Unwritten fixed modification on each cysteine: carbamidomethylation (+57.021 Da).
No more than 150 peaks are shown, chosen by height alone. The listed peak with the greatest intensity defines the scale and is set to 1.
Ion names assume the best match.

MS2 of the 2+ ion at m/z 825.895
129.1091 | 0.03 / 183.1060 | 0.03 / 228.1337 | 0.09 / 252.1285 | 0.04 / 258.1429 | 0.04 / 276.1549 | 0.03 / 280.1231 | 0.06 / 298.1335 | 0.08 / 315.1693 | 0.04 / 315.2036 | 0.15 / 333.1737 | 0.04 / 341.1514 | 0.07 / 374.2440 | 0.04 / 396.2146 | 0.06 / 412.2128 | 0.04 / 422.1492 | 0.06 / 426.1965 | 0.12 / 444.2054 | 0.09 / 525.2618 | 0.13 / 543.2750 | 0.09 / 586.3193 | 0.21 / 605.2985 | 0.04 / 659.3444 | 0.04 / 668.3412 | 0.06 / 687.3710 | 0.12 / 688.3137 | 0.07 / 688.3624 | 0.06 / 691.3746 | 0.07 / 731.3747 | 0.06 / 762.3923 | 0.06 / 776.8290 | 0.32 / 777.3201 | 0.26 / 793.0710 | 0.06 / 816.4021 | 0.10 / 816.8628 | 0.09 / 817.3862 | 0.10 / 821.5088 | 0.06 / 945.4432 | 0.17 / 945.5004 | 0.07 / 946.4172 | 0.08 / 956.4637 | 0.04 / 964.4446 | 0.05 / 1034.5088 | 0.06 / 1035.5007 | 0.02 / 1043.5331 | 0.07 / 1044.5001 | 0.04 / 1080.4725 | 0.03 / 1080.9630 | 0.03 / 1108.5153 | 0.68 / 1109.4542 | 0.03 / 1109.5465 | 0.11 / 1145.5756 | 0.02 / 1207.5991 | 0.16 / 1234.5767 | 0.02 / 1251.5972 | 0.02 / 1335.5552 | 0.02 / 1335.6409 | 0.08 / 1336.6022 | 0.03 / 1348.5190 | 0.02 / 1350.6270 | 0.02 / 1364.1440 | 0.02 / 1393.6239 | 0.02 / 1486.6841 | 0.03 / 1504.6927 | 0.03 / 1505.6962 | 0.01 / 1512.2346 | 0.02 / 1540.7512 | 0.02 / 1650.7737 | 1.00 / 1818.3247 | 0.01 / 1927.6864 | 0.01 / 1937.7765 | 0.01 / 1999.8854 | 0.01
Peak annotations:
1108.5153	y9
586.3193	y5
945.4432	y8
1207.5991	y10
525.2618	b5-H2O
426.1965	b4-H2O
687.3710	y6
817.3862	precursor-NH3 2+
816.4021	y7
444.2054	b4
543.2750	b5
1335.6409	y11
946.4172	b8-H2O
964.4446	b8
374.2440	y3
1486.6841	b13-H2O
1504.6927	b13
1505.6962	b13 iso1
Candidates:
1. ESVQVYEETPDQVK	0.99
Elemental formula: C71H111N17O28
Intensity explained: 37%
Bond coverage: 9 of 13
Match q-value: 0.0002
Measured neutral mass: 1649.775 Da
Order not shown by the fragments: E1-V3, P10-D11, Q12-V13

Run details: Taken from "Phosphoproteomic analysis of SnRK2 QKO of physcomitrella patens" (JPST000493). Phosphopeptide analysis by LC-MS/MS on a TripleTOF 5600; identification with Mascot and label-free quantification with Skyline. Sample conditions: organism: Physcomitrella patens. Peptides were generated by digestion with trypsin. Mass spectrometer used: TripleTOF 5600.